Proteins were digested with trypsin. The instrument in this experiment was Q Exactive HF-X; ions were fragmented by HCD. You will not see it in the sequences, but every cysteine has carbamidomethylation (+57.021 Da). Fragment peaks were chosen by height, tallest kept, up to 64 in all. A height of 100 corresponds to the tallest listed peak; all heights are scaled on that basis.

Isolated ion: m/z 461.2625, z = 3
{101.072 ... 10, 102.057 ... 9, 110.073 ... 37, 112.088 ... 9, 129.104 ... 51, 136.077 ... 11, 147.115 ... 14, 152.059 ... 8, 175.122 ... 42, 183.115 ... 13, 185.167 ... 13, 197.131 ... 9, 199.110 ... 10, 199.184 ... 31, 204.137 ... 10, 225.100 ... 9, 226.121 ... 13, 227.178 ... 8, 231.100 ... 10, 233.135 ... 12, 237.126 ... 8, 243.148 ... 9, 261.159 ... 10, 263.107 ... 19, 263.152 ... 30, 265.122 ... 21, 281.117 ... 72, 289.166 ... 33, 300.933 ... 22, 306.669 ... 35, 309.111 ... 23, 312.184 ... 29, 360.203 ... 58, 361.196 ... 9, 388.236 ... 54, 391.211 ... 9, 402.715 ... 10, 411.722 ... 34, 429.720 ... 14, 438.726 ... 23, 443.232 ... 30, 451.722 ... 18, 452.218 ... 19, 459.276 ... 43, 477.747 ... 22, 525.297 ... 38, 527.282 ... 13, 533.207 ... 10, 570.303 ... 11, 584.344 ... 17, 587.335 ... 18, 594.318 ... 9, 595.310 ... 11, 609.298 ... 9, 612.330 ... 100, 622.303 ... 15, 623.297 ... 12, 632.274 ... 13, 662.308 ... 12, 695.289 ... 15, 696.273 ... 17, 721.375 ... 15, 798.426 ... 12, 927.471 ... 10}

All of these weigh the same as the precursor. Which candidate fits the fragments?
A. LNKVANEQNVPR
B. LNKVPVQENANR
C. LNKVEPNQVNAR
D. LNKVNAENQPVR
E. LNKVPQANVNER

(C)
b and y ions matched in the spectrum: 3 for A, 4 for B, 7 for C, 2 for D and 2 for E.

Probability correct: 0.99
Annotation: imm(Q) (101.07), imm(E) (102.06), imm(R-NH3) (112.09), y1 (175.12), y3 (360.20), y7-NH3(2+) (391.21), y4 (459.28), y5-NH3 (570.30), b5 (584.34), y5 (587.34), y7 (798.43), y8 (927.47)